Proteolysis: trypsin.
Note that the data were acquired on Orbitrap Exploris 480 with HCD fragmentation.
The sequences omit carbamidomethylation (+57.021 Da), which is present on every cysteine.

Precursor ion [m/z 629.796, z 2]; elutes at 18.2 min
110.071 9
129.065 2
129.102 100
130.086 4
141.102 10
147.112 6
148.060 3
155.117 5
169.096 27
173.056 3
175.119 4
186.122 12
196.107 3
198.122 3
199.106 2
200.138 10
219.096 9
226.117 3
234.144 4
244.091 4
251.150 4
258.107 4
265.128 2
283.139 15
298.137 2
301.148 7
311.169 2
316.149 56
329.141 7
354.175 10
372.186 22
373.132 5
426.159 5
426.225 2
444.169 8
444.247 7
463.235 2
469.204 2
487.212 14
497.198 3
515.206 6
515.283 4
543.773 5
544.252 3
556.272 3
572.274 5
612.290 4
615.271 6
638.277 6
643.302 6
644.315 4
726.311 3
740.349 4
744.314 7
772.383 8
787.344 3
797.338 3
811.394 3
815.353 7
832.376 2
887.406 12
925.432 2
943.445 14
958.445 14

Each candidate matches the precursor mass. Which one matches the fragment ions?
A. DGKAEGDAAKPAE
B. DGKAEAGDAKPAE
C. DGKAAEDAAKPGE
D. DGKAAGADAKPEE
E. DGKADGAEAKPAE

E, peptide DGKADGAEAKPAE.

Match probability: 99%
Interpreted peaks: 129.07 (internal GA), 141.10 (internal PA-CO), 148.06 (y1+), 169.10 (internal PA), 173.06 (b2+), 186.12 (internal GK), 200.14 (internal KA), 219.10 (y2+), 244.09 (internal ADG), 258.11 (internal GAE), 283.14 (b3-H2O+), 298.14 (y3-H2O+), 301.15 (b3+), 316.15 (y3+), 354.18 (b4-H2O+), 372.19 (b4+), 373.13 (internal DGAE), 444.25 (y4+), 469.20 (b5-H2O+), 487.21 (b5+), 515.28 (y5+), 543.77 (y11++), 556.27 (b12++), 615.27 (b7+), 644.32 (y6+), 726.31 (b8-H2O+), 744.31 (b8+), 772.38 (y8+), 797.34 (b9-H2O+), 815.35 (b9+), 887.41 (y9+), 925.43 (b10-H2O+), 943.45 (b10+), 958.45 (y10+)